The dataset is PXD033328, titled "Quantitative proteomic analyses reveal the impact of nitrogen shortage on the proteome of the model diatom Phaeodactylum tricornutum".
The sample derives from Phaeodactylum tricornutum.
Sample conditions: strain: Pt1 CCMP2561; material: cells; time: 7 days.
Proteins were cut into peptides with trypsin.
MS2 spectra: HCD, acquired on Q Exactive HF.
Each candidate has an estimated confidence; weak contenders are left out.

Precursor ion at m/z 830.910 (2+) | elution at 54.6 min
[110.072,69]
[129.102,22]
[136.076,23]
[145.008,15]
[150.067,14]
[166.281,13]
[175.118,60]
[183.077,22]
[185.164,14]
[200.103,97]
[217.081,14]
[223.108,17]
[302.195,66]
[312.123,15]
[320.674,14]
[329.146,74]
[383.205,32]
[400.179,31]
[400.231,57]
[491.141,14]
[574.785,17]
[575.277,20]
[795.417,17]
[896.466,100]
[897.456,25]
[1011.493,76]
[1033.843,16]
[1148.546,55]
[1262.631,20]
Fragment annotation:
- 175.12: y1
- 400.23: y4
- 795.42: y7
- 896.47: y8
- 1011.49: y9
- 1148.55: y10
- 574.79: y10++
- 200.10: b2
- 329.15: b3
- 400.18: b4
- 383.21: y4-NH3
- 183.08: b2-NH3
- 312.12: b3-NH3
- 217.08: int. DT
- 110.07: immonium H
Putative peptide: AQEALHDTFTFPGAR
Certainty: confident
Monoisotopic mass: 1659.8005 Da | Matched intensity: 71% | Bonds covered: 9 of 14 | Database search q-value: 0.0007 | Organism: Phaeodactylum tricornutum | Order not shown by the fragments: A1-Q2, F9-F11, P12-A14